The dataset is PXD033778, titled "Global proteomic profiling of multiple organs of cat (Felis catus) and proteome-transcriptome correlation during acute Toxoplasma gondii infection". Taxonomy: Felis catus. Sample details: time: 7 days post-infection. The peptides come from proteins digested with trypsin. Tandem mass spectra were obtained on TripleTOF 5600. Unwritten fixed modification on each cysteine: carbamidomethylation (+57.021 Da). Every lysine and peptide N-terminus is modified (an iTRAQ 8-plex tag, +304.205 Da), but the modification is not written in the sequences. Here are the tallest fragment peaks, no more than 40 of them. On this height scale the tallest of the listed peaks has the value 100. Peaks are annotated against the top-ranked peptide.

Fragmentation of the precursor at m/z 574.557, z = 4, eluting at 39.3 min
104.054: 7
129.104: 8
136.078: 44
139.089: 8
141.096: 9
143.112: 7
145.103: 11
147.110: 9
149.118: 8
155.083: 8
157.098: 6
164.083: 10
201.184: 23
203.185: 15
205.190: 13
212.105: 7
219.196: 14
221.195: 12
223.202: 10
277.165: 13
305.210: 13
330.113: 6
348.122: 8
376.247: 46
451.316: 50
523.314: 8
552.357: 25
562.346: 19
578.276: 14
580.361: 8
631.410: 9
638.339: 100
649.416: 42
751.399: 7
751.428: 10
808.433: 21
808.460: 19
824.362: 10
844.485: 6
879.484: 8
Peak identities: 451.316 = y1 +K | 552.357 = y2 +T | 649.416 = y3 +P | 376.247 = b1 +A | 523.314 = b2 +F | 638.339 = b3 +D | 751.428 = b4 +L | 808.460 = b5 +G | 879.484 = b6 +A | 631.410 = y3-H2O | 157.098 = int. GV | 330.113 = int. MTD-H2O | 348.122 = int. MTD | 104.054 = Imm-M | 136.078 = Imm-Y | 305.210 = intact tag
Match: AFDLGATGVMTDYPTK
Confidence: 99%
Runners-up: none
Modified residues: only the fixed ones
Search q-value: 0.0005
Source protein: GP-PDE domain-containing protein (GDPD1, A0ABI7Z857)
Species: Felis catus
Neutral mass: 2294.199 Da